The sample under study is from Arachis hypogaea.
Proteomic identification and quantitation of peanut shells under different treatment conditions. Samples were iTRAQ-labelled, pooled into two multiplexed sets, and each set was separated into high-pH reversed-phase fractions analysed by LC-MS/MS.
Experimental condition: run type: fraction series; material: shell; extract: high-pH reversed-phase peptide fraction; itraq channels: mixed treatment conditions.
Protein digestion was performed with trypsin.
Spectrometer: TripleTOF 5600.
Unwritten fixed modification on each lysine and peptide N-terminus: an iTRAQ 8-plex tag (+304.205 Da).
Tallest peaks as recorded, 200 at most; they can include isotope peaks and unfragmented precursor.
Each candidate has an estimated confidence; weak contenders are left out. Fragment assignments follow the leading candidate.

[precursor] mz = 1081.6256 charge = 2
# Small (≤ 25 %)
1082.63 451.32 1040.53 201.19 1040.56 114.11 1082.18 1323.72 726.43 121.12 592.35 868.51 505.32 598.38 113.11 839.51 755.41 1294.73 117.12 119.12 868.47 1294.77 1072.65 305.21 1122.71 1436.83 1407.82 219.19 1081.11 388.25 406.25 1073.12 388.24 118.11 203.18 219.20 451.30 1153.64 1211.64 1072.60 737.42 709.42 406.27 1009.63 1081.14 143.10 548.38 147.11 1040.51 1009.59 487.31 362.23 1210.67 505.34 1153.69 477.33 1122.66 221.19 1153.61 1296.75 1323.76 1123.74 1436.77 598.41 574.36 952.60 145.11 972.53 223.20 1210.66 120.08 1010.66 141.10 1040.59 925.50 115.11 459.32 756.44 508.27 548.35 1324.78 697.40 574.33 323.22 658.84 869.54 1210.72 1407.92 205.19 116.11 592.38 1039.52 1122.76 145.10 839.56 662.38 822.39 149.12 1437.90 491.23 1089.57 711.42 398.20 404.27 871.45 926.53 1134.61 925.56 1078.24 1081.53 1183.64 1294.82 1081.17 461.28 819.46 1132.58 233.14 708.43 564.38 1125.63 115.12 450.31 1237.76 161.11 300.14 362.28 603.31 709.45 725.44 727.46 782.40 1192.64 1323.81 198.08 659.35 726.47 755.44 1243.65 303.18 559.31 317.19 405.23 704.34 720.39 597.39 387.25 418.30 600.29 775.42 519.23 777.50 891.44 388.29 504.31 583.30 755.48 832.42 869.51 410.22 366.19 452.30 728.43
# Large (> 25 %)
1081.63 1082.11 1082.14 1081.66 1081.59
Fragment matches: y1 +K 451.32; y2 +F 598.38; y3 +Q 726.43; y4 +L 839.51; y5 +L 952.60; y6 +G 1009.63; y7 +L 1122.71; y8 +D 1237.76; y9 +G 1294.77; y10 +L 1407.82; b2 +TV 505.32; b3 +S 592.35; b4 +Y 755.41; b5 +L 868.51; b7 +GD 1040.56; b8 +L 1153.64; b9 +G 1210.66; b10 +L 1323.76; b11 +L 1436.83; y3-H2O 708.43; y3-NH3 709.42; b2-H2O 487.31; b4-H2O 737.42; b9-H2O 1192.64; a2 477.33; a8 1125.63; parent-H2O++ 1072.65; parent-NH3++ 1073.12; parent++ 1081.63; cleaved tag 305.21; reporter ion 113.11; reporter ion 114.11; reporter ion 115.11; reporter ion 115.12; reporter ion 116.11; reporter ion 117.12; reporter ion 118.11; reporter ion 119.12; b5 13C 869.51
Putative peptide: TVSYLGDLGLLQFK, probability 99%
Elemental formula: C87[13C]14H164N22[15N]2O27
Calculated mass: 2161.2608 Da
Error: -11.2 ppm
Share of listed intensity explained: 36%
Bond coverage: 12 of 13
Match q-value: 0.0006
Order not fixed by the main ion series: T1-V2